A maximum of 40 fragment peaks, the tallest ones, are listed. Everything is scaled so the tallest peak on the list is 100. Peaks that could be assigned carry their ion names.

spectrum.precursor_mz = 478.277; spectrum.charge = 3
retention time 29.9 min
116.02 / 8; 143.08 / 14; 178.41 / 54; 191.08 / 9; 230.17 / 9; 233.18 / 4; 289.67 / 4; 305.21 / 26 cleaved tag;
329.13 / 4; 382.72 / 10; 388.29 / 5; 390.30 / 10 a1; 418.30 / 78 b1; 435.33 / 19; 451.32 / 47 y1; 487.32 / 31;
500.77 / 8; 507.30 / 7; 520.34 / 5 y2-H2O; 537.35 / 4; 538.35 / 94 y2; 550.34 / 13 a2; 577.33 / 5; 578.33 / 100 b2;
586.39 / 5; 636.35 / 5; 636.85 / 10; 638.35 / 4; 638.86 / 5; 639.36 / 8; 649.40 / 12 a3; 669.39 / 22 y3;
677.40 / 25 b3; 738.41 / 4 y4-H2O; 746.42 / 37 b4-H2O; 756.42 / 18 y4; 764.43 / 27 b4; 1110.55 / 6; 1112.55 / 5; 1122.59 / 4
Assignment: (tmtpro)-LC(cam)VSMSK(tmtpro)
Reliability: 0.99
Mods: a TMTpro tag on the N-terminus, carbamidomethylation on C2 and a TMTpro tag on K7
Cleavages seen: 6 of 6
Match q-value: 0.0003
Protein: Midasin (MDN1, Q9NU22)
Residues: 94-100
Species: Homo sapiens

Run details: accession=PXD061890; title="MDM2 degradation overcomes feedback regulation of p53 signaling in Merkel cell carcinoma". Organism of origin: Homo sapiens. Proteins were proteolysed with trypsin. Fragmentation by HCD; spectra measured on Orbitrap Fusion Lumos.